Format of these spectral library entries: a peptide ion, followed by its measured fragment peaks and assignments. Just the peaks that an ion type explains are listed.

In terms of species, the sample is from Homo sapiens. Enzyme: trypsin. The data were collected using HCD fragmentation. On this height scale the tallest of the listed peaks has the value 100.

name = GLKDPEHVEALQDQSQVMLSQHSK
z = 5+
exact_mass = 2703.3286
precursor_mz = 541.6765
m/z | intensity | annotation
:--- | :--- | :---
129.103 | 20 | y1-18
143.119 | 13 | a2
216.099 | 26 | internal QS
234.146 | 9 | y2
244.094 | 12 | internal QD
315.168 | 8 | internal SQV
371.206 | 14 | y3
389.199 | 14 | b7^2
414.236 | 19 | b4
415.714 | 11 | y7^2
465.248 | 11 | y8^2
503.256 | 31 | b9^2
520.275 | 9 | y9-18^2
520.771 | 11 | y9-17^2
538.774 | 100 | b10^2
572.796 | 26 | y10^2
586.297 | 44 | y5
595.317 | 52 | b11^2
628.314 | 11 | y11-17^2
659.346 | 23 | b12^2
694.337 | 12 | y12^2
699.378 | 37 | y6
716.863 | 20 | b13^2
830.422 | 45 | y7
906.436 | 9 | y16-17^2
929.494 | 25 | y8
Posterior probability: 99%

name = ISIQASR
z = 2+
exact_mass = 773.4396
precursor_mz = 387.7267
m/z | intensity | annotation
:--- | :--- | :---
173.129 | 28 | a2
175.119 | 2 | y1
201.124 | 41 | b2
242.150 | 4 | internal IQ
262.151 | 3 | y2
287.671 | 22 | y5^2
296.198 | 17 | b3-18
333.189 | 33 | y3
378.722 | 3 | parent-18^2
443.236 | 2 | y4-18
461.247 | 58 | y4
574.331 | 74 | y5
643.354 | 3 | y6-18
661.364 | 100 | y6
Posterior probability: 99%

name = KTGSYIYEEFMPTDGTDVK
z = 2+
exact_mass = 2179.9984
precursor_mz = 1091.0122
m/z | intensity | annotation
:--- | :--- | :---
129.102 | 35 | y1-18
130.086 | 9 | y1-17
136.076 | 10 | imm(Y)
147.113 | 17 | y1
246.181 | 37 | y2
274.104 | 11 | internal TDG
361.207 | 9 | y3
371.155 | 11 | internal PTDG
389.131 | 9 | internal DGTD
409.171 | 9 | internal TGSY
462.254 | 8 | y4
509.268 | 11 | a5
519.279 | 49 | y5
537.265 | 9 | b5
569.220 | 22 | internal YEEF
587.230 | 44 | internal PTDGTD
634.300 | 11 | y6
650.351 | 18 | b6
813.405 | 13 | b7
814.388 | 15 | y8-18
832.403 | 100 | y8
Posterior probability: 99%